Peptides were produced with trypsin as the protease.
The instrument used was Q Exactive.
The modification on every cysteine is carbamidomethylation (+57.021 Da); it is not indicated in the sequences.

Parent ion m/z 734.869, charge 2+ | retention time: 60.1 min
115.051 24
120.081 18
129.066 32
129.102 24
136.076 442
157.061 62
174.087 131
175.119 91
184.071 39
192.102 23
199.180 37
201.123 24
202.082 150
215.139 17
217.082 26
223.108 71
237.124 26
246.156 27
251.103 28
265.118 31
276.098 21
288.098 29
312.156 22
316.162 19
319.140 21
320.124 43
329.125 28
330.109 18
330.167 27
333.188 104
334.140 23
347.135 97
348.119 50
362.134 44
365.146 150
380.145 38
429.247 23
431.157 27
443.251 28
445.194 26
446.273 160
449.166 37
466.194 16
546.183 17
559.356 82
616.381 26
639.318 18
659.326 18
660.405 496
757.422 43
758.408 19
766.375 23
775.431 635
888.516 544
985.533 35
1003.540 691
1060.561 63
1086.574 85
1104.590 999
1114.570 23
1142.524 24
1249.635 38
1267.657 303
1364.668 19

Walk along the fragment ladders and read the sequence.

Precursor m/z 734.869, charge 2+, neutral mass 1467.723 Da.

The y series goes from the C-terminus, and its starting value is water plus a proton (19.018):
y1 175.119: +156.101 = R
y2 246.156: +71.037 = A
y3 333.188: +87.032 = S
y4 446.273: +113.085 = L/I
y5 559.356: +113.083 = L/I
y6 660.405: +101.049 = T
y7 775.431: +115.026 = D
y8 888.516: +113.085 = L/I
y9 1003.540: +115.024 = D
y10 1104.590: +101.050 = T
y11 1267.657: +163.067 = Y
The gap from the last y ion to the whole peptide (MH+) is 201.07, which corresponds to possibly N + S (order not shown)

Take a proton (1.007) as the start and read the b series from the N-terminus:
b2 202.082: +201.075 = possibly N + S (order not shown)
b3 365.146: +163.064 = Y
b4 466.194: +101.048 = T

From these steps alone: [201.075]YTDLDTLLSAR. Read L as L or I.

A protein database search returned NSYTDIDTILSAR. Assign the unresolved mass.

Gap 201.075 -> NS (201.075)
Peptide mass: 1467.721 Da (calculated).

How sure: 99%
Ions assigned: 136.076 [Imm-Y] | 174.087 [a2] | 175.119 [y1] | 184.071 [b2-H2O] | 201.123 [int(LS)] | 202.082 [b2] | 215.139 [int(TI)] | 217.082 [int(TD)] | 223.108 [int(SY-CO)] | 237.124 [int(YT-CO)] | 246.156 [y2] | 251.103 [int(SY)] | 265.118 [int(YT)] | 312.156 [int(TDI-H2O)] | 316.162 [y3-NH3] | 330.167 [int(TDI)] | 333.188 [y3] | 347.135 [b3-H2O] | 348.119 [b3-NH3] | 362.134 [int(YTD-H2O)] | 365.146 [b3] | 380.145 [int(YTD)] | 429.247 [y4-NH3] | 443.251 [int(IDTI)] | 445.194 [int(TDID)] | 446.273 [y4] | 449.166 [b4-NH3] | 466.194 [b4] | 559.356 [y5] | 660.405 [y6] | 757.422 [y7-H2O] | 758.408 [y7-NH3] | 775.431 [y7] | 888.516 [y8] | 985.533 [y9-H2O] | 1003.540 [y9] | 1086.574 [y10-H2O] | 1104.590 [y10] | 1249.635 [y11-H2O] | 1267.657 [y11]